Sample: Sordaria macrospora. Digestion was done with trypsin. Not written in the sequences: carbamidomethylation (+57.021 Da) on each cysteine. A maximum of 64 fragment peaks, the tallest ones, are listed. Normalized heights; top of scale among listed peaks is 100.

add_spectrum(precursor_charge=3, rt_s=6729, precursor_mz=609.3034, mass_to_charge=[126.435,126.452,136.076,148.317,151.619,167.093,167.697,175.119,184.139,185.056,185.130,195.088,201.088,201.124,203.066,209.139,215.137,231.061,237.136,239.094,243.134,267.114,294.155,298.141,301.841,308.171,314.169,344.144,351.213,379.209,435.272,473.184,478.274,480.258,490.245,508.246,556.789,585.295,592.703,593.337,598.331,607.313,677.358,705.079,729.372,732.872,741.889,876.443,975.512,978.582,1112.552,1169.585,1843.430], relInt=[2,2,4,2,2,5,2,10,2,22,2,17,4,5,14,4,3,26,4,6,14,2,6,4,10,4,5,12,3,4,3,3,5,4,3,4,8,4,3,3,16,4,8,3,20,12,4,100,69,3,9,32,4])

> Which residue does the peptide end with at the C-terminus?
R, that is, arginine.

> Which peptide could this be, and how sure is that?
DDLEALGHVFMYFLR
Confidence: 0.99

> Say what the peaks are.
136.076 [imm(Y)]; 167.093 [internal GH-CO]; 175.119 [y1+]; 195.088 [internal GH]; 201.088 [internal EA]; 203.066 [a2+]; 209.139 [internal HV-CO]; 215.137 [internal LE-CO]; 231.061 [b2+]; 237.136 [internal HV]; 243.134 [internal LE]; 294.155 [internal GHV]; 308.171 [internal LGH]; 314.169 [internal LEA]; 344.144 [b3+]; 379.209 [internal ALGH]; 435.272 [y3+]; 473.184 [b4+]; 556.789 [y8++]; 585.295 [y9++]; 598.331 [y4+]; 677.358 [y11++]; 729.372 [y5+]; 732.872 [y12-H2O++]; 741.889 [y12++]; 876.443 [y6+]; 975.512 [y7+]; 1112.552 [y8+]; 1169.585 [y9+]